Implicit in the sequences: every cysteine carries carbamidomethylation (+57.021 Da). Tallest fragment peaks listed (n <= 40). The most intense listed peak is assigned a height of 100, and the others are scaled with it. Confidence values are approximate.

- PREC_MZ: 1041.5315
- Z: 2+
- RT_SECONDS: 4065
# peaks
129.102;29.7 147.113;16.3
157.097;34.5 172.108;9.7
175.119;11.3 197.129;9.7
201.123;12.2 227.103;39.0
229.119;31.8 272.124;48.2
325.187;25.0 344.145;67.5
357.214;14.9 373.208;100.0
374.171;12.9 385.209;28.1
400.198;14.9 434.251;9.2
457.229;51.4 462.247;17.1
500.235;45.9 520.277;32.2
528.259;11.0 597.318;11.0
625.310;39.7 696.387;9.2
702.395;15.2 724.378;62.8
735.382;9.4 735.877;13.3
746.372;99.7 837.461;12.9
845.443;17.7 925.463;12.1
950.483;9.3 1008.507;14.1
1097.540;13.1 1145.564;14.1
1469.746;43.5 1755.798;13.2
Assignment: (+43.01)-LDLDIPVQHYVPEFPEK (99%)
Formula: C97H144N22O29 | Monoisotopic mass: 2081.0470 Da | Share of listed intensity explained: 88% | Backbone bonds with an ion: 12 of 16 | Protein: Serine beta-lactamase-like protein LACTB, mitochondrial (LACTB, P83111) | Protein positions: 183-199 | Protein's organism: Homo sapiens | Order not shown by the fragments: P6-Q8, P12-E13, P15-E16
What each peak is:
129.10 → a1
147.11 → y1
157.10 → b1
197.13 → internal PV
201.12 → internal DL-CO
227.10 → internal PE
229.12 → internal DL
272.12 → b2
325.19 → internal PVQ
344.15 → internal DLD
357.21 → a3
373.21 → y3
374.17 → internal PEF
385.21 → b3
400.20 → internal HYV
457.23 → internal DLDI
462.25 → internal PVQH
500.24 → b4
520.28 → y4
528.26 → internal VQHY
625.31 → internal PVQHY
724.38 → internal PVQHYV
735.38 → y12²⁺
735.88 → y12²⁺ 13C
746.37 → y6
845.44 → y7
1008.51 → y8
1145.56 → y9
1469.75 → y12

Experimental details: Source species: Homo sapiens. Conditions of this sample: clinical group: histologically normal; time: adult; material: monocytes; extract: basic reversed-phase peptide fractionation; method: basic reversed-phase fractionation, LTQ Orbitrap Elite; fraction: 27. Peptides were produced with trypsin as the protease. Method used for fragmentation: HCD.